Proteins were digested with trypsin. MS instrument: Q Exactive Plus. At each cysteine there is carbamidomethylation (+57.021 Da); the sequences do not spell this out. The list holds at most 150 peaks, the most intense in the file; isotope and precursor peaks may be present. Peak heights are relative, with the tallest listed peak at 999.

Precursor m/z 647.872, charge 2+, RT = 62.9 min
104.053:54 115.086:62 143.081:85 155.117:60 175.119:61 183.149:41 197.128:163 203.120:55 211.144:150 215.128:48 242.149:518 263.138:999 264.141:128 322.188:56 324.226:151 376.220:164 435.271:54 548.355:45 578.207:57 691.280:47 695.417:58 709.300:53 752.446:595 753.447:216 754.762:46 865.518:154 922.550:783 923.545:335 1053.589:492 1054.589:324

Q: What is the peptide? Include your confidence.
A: AAVMGLGFLLFR - 99%

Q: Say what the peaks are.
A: 175.119 y1, 322.188 y2, 435.271 y3, 548.355 y4, 695.417 y5, 752.446 y6, 922.550 y8, 1053.589 y9, 143.081 b2, 242.149 b3, 115.086 a2, 104.053 M immonium, 753.447 y6 M+1, 923.545 y8 M+1, 1054.589 y9 M+1

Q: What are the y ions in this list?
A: y1, y2, y3, y4, y5, y6, y8 and y9.